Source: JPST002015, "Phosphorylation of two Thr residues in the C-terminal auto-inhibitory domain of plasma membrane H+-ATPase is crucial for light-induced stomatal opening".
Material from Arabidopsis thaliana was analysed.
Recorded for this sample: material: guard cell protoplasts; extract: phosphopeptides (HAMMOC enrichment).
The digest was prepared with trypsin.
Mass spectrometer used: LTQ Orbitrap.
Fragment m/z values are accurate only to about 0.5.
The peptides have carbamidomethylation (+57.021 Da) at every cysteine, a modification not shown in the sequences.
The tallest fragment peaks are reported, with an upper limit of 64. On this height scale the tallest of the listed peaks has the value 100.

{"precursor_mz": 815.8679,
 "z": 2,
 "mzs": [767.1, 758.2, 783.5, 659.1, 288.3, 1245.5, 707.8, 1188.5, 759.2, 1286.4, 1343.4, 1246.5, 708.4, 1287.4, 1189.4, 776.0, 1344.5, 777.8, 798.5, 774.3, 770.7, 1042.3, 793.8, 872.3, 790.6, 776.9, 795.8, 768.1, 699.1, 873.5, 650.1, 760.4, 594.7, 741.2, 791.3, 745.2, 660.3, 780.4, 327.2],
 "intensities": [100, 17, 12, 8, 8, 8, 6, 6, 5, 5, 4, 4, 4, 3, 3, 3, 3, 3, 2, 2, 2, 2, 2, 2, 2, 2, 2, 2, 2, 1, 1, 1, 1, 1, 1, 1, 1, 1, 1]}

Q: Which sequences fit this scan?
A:
  TDKPFGINGS[+79.9663]MDLR (99%)

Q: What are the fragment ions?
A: {"288.3": "y2", "758.2": "y6", "1042.3": "y9", "1286.4": "y11", "707.8": "y12^2", "1343.4": "b12", "660.3": "y6-H3PO4", "774.3": "y7-H3PO4", "1188.5": "y11-H3PO4", "659.1": "y12-H3PO4^2", "1245.5": "b12-H3PO4", "767.1": "p-H3PO4^2", "1246.5": "b12-H3PO4 iso1", "1287.4": "y11 iso1", "1344.5": "b12 iso1"}

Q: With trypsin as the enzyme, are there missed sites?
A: No.

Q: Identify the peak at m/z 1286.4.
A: Peak at m/z 1286.4, assigned y11: the last 11 residues (PFGINGSMDLR), charge 1+.